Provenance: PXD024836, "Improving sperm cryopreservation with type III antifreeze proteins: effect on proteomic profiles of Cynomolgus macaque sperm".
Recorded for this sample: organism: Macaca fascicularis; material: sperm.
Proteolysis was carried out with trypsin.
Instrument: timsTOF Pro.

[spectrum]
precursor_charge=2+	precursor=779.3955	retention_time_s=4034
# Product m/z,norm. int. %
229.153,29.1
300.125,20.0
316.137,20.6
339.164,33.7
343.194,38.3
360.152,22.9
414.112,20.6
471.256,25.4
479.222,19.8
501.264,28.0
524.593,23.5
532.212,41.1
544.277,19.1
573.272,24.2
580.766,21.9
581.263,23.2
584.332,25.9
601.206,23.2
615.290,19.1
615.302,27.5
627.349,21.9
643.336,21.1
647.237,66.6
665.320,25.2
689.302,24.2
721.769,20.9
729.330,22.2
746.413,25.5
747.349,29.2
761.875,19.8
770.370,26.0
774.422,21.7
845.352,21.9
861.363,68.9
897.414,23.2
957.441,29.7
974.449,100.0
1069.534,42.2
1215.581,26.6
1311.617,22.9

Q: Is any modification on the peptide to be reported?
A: No, none to report.

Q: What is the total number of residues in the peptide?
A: Peptide length = 14 residues.

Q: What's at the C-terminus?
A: Leucine or isoleucine (L/I).

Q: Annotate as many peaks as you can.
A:
y2 +PL 229.153
y3 +N 343.194
y4 +Q 471.256
y5 +L 584.332
b5 501.264
b6 +N 615.302
b8 +MD 861.363
b9 +I 974.449
b11 +LQ 1215.581
b9-NH3 957.441
b10-H2O 1069.534
b12-H2O 1311.617
int(MDI) 360.152

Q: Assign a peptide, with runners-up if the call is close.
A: TISAQNMDILQNPL, 99%

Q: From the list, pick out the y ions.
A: y2, y3, y4 and y5.

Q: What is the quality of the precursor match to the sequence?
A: Calculated m/z 779.4007 implies an error of -6.7 ppm.